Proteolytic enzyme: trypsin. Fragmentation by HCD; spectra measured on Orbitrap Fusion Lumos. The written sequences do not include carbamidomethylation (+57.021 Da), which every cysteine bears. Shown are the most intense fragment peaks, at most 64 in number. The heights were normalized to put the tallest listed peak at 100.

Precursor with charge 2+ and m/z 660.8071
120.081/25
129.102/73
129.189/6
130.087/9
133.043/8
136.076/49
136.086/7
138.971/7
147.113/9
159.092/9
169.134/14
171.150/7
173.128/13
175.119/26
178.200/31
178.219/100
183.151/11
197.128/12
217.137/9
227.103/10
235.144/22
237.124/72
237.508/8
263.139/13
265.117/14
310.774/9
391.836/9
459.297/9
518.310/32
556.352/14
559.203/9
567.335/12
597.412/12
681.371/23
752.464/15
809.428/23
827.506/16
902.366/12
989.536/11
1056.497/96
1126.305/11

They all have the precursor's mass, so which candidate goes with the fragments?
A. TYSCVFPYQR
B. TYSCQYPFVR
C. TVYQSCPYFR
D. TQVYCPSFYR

Selected: B, TYSCQYPFVR.

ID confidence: 99%
Ions assigned: 120.081: imm. F | 133.043: imm. C(cam) | 136.076: imm. Y | 175.119: y1 | 237.124: a2 | 265.117: b2 | 518.310: y4 | 681.371: y5 | 809.428: y6 | 1056.497: y8